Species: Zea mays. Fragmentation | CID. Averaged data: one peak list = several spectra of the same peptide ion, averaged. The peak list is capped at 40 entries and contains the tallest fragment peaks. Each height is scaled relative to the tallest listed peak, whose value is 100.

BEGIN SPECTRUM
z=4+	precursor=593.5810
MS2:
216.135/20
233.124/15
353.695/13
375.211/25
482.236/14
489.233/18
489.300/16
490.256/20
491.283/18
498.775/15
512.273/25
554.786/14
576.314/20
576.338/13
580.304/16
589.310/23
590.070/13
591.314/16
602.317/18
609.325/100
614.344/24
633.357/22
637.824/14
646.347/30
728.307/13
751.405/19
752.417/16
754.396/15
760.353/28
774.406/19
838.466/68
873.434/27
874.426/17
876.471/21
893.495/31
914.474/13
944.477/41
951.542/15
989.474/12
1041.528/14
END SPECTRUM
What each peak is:
ion	m/z
y5	609.325
y7	838.466
b11²⁺	646.347
y4	512.273
y3	375.211
prec-NH3⁴⁺	589.310
b8²⁺	490.256
y10²⁺	576.314
b6	751.405
b10-NH3²⁺	602.317
b4	491.283
b6 13C	752.417
y5-H2O	591.314
y8	951.542
y13²⁺	754.396
b11-NH3²⁺	637.824
ID: KFSKPYIDQIAEITKPHVEK
Certainty: 0.99
PTMs: none
Formula: C110H175N27O31
Monoisotopic mass: 2370.2947 Da
Intensity explained: 50%